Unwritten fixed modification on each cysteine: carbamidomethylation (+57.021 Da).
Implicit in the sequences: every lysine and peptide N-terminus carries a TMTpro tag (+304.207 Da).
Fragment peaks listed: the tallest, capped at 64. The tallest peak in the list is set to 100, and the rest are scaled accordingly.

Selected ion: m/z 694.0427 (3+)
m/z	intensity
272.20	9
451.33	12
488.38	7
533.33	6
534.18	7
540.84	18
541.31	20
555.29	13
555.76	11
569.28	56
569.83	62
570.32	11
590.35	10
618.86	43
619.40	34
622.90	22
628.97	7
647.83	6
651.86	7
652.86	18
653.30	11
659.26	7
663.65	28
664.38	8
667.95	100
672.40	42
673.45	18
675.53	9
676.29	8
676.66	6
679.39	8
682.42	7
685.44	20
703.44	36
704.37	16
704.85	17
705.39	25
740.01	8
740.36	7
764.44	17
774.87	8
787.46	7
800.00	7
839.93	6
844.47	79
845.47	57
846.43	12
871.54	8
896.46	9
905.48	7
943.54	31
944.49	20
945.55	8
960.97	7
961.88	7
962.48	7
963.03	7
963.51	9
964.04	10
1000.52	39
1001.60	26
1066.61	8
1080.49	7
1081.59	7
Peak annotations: 272.20 -> y2; 533.33 -> b2; 540.84 -> y9++; 569.28 -> b8++; 590.35 -> b3; 618.86 -> b9++; 672.40 -> y5; 673.45 -> y5 13C; 685.44 -> b4-H2O; 703.44 -> b4; 704.37 -> b4 13C; 704.85 -> b11++; 787.46 -> y6; 844.47 -> y7; 871.54 -> b6; 943.54 -> y8; 944.49 -> y8 13C; 1000.52 -> b7; 1001.60 -> b7 13C; 1080.49 -> y9
Potential peptides:
  VEGLPAEHVGDWTLPR (0.99)
Molecular formula: C88[13C]7H147N23[15N]2O27; Theoretical neutral mass: 2079.1074 Da; Mass error: -0.5 ppm; Explained intensity: 44%; Cleavages seen: 10 of 15; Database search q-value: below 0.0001; Source protein: Serine phosphatase RsbU, regulator of sigma subunit (KY5_5192, A0A291QEI0); Precursor neutral mass: 2079.106 Da

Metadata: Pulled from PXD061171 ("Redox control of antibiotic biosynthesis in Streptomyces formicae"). The sample analysed here came from Streptomyces formicae. Sample conditions: material: whole-cell biomass; medium: SFM agar; time: 5 days growth. Digestion enzyme: trypsin. Fragmentation was carried out by CID, with Orbitrap Eclipse as the instrument. MS2 resolution: low (0.5 m/z tolerance).